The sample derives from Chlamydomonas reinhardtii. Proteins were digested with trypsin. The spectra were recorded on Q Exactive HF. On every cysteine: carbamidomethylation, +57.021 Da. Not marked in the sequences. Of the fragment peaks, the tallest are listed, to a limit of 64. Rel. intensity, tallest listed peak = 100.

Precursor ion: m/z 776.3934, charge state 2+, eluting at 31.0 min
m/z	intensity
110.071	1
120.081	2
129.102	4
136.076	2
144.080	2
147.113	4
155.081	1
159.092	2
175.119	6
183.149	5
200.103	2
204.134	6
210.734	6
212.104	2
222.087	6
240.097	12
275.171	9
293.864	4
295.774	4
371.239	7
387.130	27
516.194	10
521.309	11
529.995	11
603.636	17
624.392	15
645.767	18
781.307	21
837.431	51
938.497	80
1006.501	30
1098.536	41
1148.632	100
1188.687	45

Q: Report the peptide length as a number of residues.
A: Its length is 14 residues.

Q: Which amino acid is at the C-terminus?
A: Lysine, written K.

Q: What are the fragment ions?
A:
y1 +K: 147.113
y2 +G: 204.134
y3 +A: 275.171
y5 +FV: 521.309
y9: 938.497
y11 +PI: 1148.632
y1-H2O: 129.102
b2-NH3: 240.097
b3-NH3: 387.130
imm(F): 120.081

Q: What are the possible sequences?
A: QQM[Oxidation]PITSQTFVAGK - almost certain, 99%